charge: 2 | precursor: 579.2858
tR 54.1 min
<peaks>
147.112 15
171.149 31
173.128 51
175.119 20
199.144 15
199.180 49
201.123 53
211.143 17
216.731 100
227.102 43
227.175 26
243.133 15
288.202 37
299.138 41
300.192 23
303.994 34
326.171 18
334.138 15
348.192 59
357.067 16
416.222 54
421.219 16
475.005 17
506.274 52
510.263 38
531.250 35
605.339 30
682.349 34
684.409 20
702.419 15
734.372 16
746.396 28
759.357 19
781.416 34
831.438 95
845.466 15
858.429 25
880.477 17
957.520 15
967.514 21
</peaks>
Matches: {"YYPEVPYAR": "99%"}
Share of listed intensity explained: 26%
Bonds covered: 5 of 8
Protein's organism: Bos taurus
Observed mass: 1156.557 Da
Assigned peaks:
y(1)	175.119
a(2)	299.138
int(PEV)	326.171
y(7)^2	416.222
y(4)	506.274
y(5)	605.339
y(6)	734.372
y(7)	831.438
Apparently also in the isolation window: IIEINGQSVVATPHEK (3+), giving y(1) 147.112, b(2) 227.175, y(4) 510.263, y(6) 682.349, y(7) 781.416, y(9) 967.514

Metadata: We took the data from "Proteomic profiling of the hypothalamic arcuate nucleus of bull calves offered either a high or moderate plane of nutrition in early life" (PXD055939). Source organism: Bos taurus. Cleavage enzyme: trypsin. Mass spectrometer Q Exactive HF, fragmentation HCD.